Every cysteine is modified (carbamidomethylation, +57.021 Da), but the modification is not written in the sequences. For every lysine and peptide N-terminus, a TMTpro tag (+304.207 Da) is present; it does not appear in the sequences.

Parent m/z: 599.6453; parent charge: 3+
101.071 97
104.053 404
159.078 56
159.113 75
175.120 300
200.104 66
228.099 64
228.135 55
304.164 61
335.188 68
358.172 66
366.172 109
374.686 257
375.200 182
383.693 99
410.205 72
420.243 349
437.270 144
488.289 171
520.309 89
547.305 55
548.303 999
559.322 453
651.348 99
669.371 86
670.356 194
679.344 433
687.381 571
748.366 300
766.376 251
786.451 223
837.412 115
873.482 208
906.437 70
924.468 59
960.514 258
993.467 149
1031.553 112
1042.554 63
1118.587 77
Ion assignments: y1 +R at 175.120 | y2 +E at 304.164 | y3 +A at 375.200 | y4 +L at 488.289 | y5 +A at 559.322 | y6 +Q at 687.381 | y7 +V at 786.451 | y8 +S at 873.482 | y9 +S at 960.514 | y10 +A at 1031.553 | y11 +S at 1118.587 | b1 +D at 420.243 | b2 +Q at 548.303 | b3 +M at 679.344 | b4 +S at 766.376 | b5 +A at 837.412 | y3-NH3 at 358.172 | y6-H2O at 669.371 | y6-NH3 at 670.356 | y6-H2O++ at 335.188 | b4-H2O at 748.366 | b6-H2O at 906.437 | b7-H2O at 993.467 | a2 at 520.309 | a3 at 651.348 | internal SA at 159.078 | internal QA at 200.104 | internal VQ at 228.135 | immonium Q at 101.071 | immonium M at 104.053
Leading candidate: DQMSASSVQALAER
ID confidence: almost certain
Lower-ranked matches: n/a
Molecular formula: C67[13C]7H126N20[15N]2O27S | Calculated mass: 1795.9059 Da | Error: +4.5 ppm | Bonds covered: 13 of 13 | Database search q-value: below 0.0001 | From protein: Syntaxin-6 (Stx6, Q9JKK1) | Organism: Mus musculus | Measured neutral mass: 1795.914 Da | Order taken from the database: none

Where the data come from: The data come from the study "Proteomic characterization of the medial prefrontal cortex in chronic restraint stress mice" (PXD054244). The material is from Mus musculus. Experimental condition: material: medial prefrontal cortex. Proteins were proteolysed with trypsin. Instrument | Orbitrap Fusion Lumos.